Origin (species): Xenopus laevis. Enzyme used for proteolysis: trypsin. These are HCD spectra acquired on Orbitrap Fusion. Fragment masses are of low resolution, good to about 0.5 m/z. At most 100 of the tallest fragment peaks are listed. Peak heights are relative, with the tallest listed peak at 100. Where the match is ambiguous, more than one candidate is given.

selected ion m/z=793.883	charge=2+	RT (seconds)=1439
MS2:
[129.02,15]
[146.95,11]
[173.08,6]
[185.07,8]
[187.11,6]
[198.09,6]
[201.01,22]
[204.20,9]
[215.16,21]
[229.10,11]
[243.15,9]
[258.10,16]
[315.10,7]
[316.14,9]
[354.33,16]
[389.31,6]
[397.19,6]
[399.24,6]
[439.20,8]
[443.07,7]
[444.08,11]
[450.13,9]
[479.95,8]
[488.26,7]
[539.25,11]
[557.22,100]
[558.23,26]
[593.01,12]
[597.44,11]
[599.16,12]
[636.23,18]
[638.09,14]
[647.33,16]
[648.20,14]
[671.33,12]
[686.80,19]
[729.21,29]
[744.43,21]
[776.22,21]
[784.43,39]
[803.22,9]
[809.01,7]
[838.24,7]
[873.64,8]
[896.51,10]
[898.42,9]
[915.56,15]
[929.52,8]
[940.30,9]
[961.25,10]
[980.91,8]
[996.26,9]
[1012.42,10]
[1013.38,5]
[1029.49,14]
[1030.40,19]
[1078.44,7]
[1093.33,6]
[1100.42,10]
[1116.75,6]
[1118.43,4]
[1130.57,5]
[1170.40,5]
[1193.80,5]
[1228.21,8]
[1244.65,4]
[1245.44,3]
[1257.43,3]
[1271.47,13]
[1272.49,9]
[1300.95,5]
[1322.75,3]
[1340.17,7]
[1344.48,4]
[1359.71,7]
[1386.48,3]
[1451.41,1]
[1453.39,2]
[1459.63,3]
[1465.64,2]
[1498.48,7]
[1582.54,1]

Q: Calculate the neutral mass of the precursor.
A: M = (m/z − 1.00728) × 2 = 1585.751 Da.

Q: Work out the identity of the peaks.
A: y_1 (146.95) | y_2 (204.20) | y_5 (557.22) | y_7 (784.43) | y_8 (915.56) | y_9 (1029.49) | y_10 (1130.57) | y_11 (1244.65) | y_13²⁺ (744.43) | b_2 (229.10) | b_5 (558.23) | b_7 (803.22) | b_9 (1030.40) | y_1-H2O (129.02) | y_2-NH3 (187.11) | y_5-H2O (539.25) | y_8-NH3 (898.42) | b_4-H2O (439.20) | a_2 (201.01) | b_9-H2O or y_9-NH3 (1012.42)

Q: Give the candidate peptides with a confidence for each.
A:
#1 VENNTNMNLPQQGK (prob. 99%)

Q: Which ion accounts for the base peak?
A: The peak at m/z 557.22 belongs to y_5, i.e. the last 5 residues (PQQGK), charge 1+.